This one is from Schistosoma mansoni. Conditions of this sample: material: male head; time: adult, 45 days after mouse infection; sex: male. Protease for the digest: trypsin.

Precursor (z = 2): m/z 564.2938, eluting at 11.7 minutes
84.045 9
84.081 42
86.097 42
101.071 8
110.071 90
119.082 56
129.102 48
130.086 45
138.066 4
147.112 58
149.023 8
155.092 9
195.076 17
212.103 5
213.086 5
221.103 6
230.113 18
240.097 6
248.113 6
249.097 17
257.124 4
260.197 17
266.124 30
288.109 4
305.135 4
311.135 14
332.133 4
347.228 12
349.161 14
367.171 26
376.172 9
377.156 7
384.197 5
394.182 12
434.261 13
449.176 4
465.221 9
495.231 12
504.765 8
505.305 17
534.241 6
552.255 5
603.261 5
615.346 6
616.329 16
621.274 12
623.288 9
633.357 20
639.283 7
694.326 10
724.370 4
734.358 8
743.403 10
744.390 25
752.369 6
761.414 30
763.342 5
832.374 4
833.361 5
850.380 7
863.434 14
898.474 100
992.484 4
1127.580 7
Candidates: {"TQHQQASSLK": "99%"}
Calculated mass: 1126.5731 Da
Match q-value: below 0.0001
Species: Schistosoma mansoni
Residues whose order the peaks leave open: T1-Q2
Annotated peaks: immonium Q-NH3 (84.045); immonium K-NH3 (84.081); immonium L/I (86.097); immonium Q (101.071); immonium H (110.071); y_1-H2O (129.102); y_1-NH3 (130.086); y_1 (147.112); b_2-H2O (212.103); b_2-NH3 (213.086); b_2 (230.113); internal QQ (257.124); y_2 (260.197); internal QH (266.124); y_3 (347.228); b_3-H2O (349.161); b_3 (367.171); internal QHQ (394.182); y_4 (434.261); internal HQQA (465.221); b_4 (495.231); y_9-H2O(2+) (504.765); y_6-H2O (615.346); y_6-NH3 (616.329); b_5 (623.288); y_6 (633.357); b_6 (694.326); y_7-H2O (743.403); y_7-NH3 (744.390); y_7 (761.414); b_7-H2O (763.342); b_8-H2O (850.380); y_8 (898.474); precursor (1127.580)